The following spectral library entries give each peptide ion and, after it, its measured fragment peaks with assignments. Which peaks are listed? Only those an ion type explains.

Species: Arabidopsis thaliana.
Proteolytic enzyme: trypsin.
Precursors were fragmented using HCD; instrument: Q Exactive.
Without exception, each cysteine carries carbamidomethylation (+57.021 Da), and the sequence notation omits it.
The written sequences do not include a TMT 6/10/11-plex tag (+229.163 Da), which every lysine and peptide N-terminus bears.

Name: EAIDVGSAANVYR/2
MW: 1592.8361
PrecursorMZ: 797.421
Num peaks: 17
136.075 15 Imm-Y
158.091 11 y1-NH3
175.118 66 y1
230.168 100 cleaved tag
331.218 30 a1
359.213 49 b1
430.251 38 b2
543.337 16 b3
658.358 89 b4
757.426 18 b5
788.417 23 p-H2O++
814.446 13 b6
837.429 20 y8
936.488 75 y9
1051.514 15 y10
1157.591 11 b10
1235.637 33 y12
Confidence in the match: 99%